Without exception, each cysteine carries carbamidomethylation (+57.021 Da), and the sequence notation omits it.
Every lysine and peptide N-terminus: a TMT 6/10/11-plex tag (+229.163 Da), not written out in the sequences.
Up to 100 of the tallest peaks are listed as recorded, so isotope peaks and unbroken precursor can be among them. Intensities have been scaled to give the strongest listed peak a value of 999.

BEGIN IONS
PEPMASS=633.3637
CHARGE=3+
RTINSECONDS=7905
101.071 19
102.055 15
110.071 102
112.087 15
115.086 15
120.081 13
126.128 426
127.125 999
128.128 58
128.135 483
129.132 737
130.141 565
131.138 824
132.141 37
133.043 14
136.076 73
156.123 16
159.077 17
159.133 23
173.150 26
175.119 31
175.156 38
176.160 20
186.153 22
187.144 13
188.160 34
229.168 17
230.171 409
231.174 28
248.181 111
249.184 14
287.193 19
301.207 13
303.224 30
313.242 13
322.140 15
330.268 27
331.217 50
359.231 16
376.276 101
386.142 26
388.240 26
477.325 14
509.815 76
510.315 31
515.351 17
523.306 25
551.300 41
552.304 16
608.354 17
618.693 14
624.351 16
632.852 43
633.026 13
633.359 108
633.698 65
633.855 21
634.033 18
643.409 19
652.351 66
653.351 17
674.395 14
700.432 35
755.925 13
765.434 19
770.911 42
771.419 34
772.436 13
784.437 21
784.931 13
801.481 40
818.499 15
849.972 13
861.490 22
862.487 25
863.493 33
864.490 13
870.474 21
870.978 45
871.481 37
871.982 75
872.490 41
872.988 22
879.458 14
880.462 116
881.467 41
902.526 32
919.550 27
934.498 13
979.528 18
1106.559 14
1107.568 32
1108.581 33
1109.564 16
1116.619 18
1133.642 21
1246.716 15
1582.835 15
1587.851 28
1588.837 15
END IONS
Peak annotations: 376.276 -> y1; 359.231 -> y4++; 818.499 -> y5; 919.550 -> y6; 509.815 -> y7++; 1133.642 -> y8; 674.395 -> y10++; 755.925 -> y11++; 784.437 -> y12++; 331.217 -> b1; 388.240 -> b2; 551.300 -> b3; 652.351 -> b4; 765.434 -> b5; 880.462 -> b6; 979.528 -> b7; 515.351 -> y2-NH3; 643.409 -> y3-NH3; 700.432 -> y4-NH3; 801.481 -> y5-NH3; 902.526 -> y6-NH3; 1116.619 -> y8-NH3; 303.224 -> a1; 523.306 -> a3; 624.351 -> a4; 633.359 -> prec+++; 322.140 -> internal-GYT; 101.071 -> imm(Q); 112.087 -> imm(R-NH3); 136.076 -> imm(Y); 230.171 -> tag ion; 126.128 -> tag reporter; 127.125 -> tag reporter; 128.128 -> tag reporter; 128.135 -> tag reporter; 129.132 -> tag reporter; 130.141 -> tag reporter; 131.138 -> tag reporter; 132.141 -> tag reporter iso1; 231.174 -> tag ion iso1; 510.315 -> y7++ iso1; 552.304 -> b3 iso1; 633.698 -> prec+++ iso1; 634.033 -> prec+++ iso2; 653.351 -> b4 iso1; 881.467 -> b6 iso1
Peptide call: TGYTLDVTTGQRK (near certain, 99%)
PTMs: only the fixed ones | Molecular formula: C77[13C]8H142N20[15N]2O26 | Theoretical neutral mass: 1897.0675 Da | Mass error: +0.9 ppm | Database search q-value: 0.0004 | Precursor neutral mass: 1897.069 Da | Residues whose order the peaks leave open: G10-R12

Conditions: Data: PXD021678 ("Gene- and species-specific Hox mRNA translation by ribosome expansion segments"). The sample comes from Mus musculus. The sample: strain: C3H/10T1/2; material: cell lysate; extract: 4xS1m aptamer RNA pulldown, RNase A eluate. The enzyme used for digestion was trypsin. Instrument: LTQ Orbitrap Elite (fragmentation by HCD).